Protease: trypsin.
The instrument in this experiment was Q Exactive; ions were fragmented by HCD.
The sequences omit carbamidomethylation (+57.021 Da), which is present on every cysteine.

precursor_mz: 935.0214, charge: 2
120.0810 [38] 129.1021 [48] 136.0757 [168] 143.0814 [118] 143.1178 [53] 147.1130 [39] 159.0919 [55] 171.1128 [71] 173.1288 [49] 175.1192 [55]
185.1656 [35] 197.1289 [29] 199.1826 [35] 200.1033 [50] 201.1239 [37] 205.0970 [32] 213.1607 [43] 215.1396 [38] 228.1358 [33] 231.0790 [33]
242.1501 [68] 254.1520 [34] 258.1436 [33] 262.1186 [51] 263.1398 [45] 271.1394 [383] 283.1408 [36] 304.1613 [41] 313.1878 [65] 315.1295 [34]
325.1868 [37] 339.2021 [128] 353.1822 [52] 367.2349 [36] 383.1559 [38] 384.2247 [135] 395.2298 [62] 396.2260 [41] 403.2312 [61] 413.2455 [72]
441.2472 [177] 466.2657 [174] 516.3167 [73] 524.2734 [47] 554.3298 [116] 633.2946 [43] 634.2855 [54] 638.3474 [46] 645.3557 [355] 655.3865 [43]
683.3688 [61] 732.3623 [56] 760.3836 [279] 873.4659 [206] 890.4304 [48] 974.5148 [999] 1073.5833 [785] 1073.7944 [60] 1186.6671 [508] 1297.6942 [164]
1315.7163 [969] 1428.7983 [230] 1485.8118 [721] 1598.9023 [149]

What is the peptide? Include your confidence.
AAQLGIELVTIDELVER (high, 99%)

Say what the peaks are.
143.0814  b2
143.1178  LG-CO internal
171.1128  LG internal
173.1288  VT-CO internal
175.1192  y1
185.1656  LV-CO internal
197.1289  TI-H2O internal
200.1033  AQ internal
201.1239  VT internal
213.1607  LV internal
215.1396  TI internal
242.1501  QL internal
271.1394  b3
304.1613  y2
313.1878  AQL internal
384.2247  b4
403.2312  y3
441.2472  b5
516.3167  y4
554.3298  b6
645.3557  y5
683.3688  b7
760.3836  y6
873.4659  y7
974.5148  y8
1073.5833  y9
1186.6671  y10
1297.6942  y11-H2O
1315.7163  y11
1428.7983  y12
1485.8118  y13
1598.9023  y14

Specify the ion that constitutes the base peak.
You are looking at y8 at m/z 974.5148, which corresponds to the last 8 residues (TIDELVER), charge 1+.

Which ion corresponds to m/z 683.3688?
At m/z 683.3688 the ion is b7, which denotes the first 7 residues (AAQLGIE), charge 1+.